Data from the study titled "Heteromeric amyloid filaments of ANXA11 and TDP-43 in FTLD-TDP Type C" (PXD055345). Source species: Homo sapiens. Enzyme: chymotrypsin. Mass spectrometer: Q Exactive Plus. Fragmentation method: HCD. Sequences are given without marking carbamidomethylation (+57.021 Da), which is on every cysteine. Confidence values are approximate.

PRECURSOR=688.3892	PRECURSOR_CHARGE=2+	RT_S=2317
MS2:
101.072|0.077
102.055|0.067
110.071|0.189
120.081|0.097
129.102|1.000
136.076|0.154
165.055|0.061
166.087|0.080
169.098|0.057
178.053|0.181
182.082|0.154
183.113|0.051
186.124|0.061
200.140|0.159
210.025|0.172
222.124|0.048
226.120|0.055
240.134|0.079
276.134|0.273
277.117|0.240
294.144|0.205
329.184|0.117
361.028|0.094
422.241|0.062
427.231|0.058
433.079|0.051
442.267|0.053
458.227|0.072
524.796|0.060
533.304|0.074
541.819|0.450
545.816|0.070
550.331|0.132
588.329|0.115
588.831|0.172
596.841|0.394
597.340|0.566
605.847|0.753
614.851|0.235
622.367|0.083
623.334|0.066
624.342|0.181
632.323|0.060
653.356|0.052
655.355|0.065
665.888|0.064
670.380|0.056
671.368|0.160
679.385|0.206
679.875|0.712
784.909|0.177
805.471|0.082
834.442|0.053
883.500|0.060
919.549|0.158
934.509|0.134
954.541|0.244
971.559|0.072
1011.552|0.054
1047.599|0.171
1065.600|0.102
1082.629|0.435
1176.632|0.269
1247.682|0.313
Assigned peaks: 166.087 is y1 +F | 294.144 is y2 +Q | 422.241 is y3 +K | 805.471 is y6 +RLN | 934.509 is y7 +E | 1047.599 is y8 +L | 1176.632 is y9 +E | 588.831 is y9 2+ | 1247.682 is y10 +A | 624.342 is y10 2+ | 200.140 is b2 +KA | 329.184 is b3 +E | 442.267 is b4 +L | 954.541 is b8 | 1082.629 is b9 +K | 541.819 is b9 2+ | 605.847 is b10 2+ +Q | 276.134 is y2-H2O | 277.117 is y2-NH3 | 183.113 is b2-NH3 | 1065.600 is b9-NH3 | 533.304 is b9-NH3 2+ | 596.841 is b10-H2O 2+ | 597.340 is b10-NH3 2+ | 679.385 is precursor-H2O 2+ | 679.875 is precursor-NH3 2+ | 101.072 is imm. Q | 102.055 is imm. E | 120.081 is imm. F
Leading candidate: KAELERLNKQF
How sure: 99%
Mods: none
Formula: C61H102N18O18
Calculated mass: 1374.7619 Da
Explained intensity: 61%
Bond coverage: 8 of 10
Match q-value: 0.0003
Protein match: Myosin-9 (MYH9, P35579)
Taxon: Homo sapiens